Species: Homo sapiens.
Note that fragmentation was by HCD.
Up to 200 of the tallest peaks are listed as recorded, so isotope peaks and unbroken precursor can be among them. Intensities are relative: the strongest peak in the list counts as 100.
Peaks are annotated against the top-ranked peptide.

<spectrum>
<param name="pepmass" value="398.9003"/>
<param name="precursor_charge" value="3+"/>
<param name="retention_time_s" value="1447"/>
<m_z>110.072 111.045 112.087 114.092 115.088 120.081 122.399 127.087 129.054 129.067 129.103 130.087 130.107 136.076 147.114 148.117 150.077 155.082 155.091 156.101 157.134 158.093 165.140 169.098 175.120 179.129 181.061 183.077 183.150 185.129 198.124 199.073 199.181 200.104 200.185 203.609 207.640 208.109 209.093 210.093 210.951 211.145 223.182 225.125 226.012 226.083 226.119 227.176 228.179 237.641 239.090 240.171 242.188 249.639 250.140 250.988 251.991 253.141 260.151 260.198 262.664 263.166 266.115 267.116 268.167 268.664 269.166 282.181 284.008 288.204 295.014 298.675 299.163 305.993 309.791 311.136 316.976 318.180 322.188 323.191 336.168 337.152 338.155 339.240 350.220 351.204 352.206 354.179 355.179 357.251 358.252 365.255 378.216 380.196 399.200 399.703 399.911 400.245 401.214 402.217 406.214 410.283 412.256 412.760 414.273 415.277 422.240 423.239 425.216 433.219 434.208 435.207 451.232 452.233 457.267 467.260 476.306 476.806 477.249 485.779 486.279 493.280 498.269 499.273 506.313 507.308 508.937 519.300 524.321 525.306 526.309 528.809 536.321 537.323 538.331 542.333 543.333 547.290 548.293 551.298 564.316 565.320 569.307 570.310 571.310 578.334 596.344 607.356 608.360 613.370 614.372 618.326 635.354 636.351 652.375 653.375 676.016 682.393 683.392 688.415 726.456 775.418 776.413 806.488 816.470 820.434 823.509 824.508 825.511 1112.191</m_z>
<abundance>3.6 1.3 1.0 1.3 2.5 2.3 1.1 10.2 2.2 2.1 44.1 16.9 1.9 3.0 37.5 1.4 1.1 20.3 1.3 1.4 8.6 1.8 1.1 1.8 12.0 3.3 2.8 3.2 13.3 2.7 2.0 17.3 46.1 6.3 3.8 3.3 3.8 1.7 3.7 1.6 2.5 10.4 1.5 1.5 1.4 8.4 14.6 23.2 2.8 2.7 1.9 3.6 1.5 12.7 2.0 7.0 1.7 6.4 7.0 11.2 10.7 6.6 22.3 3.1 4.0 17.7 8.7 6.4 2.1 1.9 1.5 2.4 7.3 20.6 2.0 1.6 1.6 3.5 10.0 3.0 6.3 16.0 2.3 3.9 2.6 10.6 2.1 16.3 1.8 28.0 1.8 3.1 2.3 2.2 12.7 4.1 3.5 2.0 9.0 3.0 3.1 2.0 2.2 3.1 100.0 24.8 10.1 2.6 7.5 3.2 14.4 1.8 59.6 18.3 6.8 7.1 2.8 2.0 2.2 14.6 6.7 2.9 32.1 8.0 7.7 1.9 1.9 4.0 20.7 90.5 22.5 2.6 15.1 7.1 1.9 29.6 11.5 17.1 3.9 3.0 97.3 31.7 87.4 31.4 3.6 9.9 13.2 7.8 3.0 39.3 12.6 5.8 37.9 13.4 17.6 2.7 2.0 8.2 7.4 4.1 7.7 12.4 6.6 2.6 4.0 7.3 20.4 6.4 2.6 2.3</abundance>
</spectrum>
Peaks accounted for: internal GP-CO (127.087), y1-H2O (129.103), y1-NH3 (130.087), y1-H2O isotope (130.107), y1 (147.114), y1 isotope (148.117), internal GP (155.082), internal LA-CO (157.134), y3++ (179.129), internal PL-CO (183.150), internal LA (185.129), internal AQ (200.104), y4++ (207.640), internal PL (211.145), b2-H2O (226.083), b4-H2O++ (226.119), y2-H2O (242.188), y2 (260.198), internal GPL (268.167), internal PLA (282.181), y6-NH3++ (298.675), b6-H2O++ (318.180), y3-H2O (339.240), b3-H2O (354.179), b3-H2O isotope (355.179), y3 (357.251), y3 isotope (358.252), y8++ (412.256), y4 (414.273), y4 isotope (415.277), b4-H2O (451.232), b4-H2O isotope (452.233), y9++ (476.306), y9++ isotope (476.806), y5-NH3 (525.306), y5-NH3 isotope (526.309), y5 (542.333), y5 isotope (543.333), b5-H2O (564.316), b5-H2O isotope (565.320), y6-NH3 (596.344), y6 (613.370), y6 isotope (614.372), b6-H2O (635.354), b6-H2O isotope (636.351), y7 (726.456), y8-NH3 (806.488), b8-H2O (820.434), y8 (823.509), y8 isotope (824.508), y8 2nd isotope (825.511)
ID: ENKPLAQGPLK (confidence 0.99)
Modified residues: none
Molecular formula: C53H91N15O16
Calculated monoisotopic mass: 1193.6768 Da
Protein's organism: Homo sapiens
Observed mass: 1193.679 Da
Residues whose order the peaks leave open: E1-N2